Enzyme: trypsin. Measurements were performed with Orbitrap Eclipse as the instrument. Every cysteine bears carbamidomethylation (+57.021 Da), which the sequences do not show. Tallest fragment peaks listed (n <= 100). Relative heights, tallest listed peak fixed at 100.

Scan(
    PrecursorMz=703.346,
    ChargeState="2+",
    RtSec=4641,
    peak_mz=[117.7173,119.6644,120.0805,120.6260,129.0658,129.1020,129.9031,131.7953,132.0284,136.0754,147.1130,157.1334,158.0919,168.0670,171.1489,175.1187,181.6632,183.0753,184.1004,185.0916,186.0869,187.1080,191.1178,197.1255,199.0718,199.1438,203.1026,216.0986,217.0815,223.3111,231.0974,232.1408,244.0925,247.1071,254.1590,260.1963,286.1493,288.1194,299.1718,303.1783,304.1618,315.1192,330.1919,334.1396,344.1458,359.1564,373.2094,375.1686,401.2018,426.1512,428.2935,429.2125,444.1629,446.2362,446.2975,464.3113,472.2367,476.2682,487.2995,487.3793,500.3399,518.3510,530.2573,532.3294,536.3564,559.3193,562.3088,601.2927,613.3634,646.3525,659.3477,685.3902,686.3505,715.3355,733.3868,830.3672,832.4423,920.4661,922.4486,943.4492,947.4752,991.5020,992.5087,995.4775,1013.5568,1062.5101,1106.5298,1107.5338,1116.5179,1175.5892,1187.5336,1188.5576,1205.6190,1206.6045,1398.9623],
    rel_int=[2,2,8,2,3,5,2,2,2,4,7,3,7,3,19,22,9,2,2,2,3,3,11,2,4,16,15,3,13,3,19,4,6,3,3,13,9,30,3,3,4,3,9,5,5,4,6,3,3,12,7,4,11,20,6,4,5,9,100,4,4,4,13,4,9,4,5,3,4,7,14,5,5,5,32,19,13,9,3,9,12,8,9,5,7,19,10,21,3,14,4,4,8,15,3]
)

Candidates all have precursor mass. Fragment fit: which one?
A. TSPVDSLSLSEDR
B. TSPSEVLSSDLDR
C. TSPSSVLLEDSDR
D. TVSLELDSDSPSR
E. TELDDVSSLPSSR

Pick E, TELDDVSSLPSSR. Matched b and y ions per candidate: 1 for A, 2 for B, 1 for C, 2 for D and 10 for E.

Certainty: 99%
Fragment ions: 733.39 -> y7; 175.12 -> y1; 446.24 -> y4; 1062.51 -> y10; 231.10 -> b2; 203.10 -> a2; 1175.59 -> y11; 832.44 -> y8; 947.48 -> y9; 646.35 -> y6; 158.09 -> y1-NH3; 344.15 -> int(LDD); 429.21 -> y4-NH3; 559.32 -> y5
Apparently also in the isolation window: AFDQIDNAPEER/2 at m/z 702.82, with 304.16 -> y2; 334.14 -> b3; 530.26 -> y4; 601.29 -> y5; 715.34 -> y6; 830.37 -> y7; 943.45 -> y8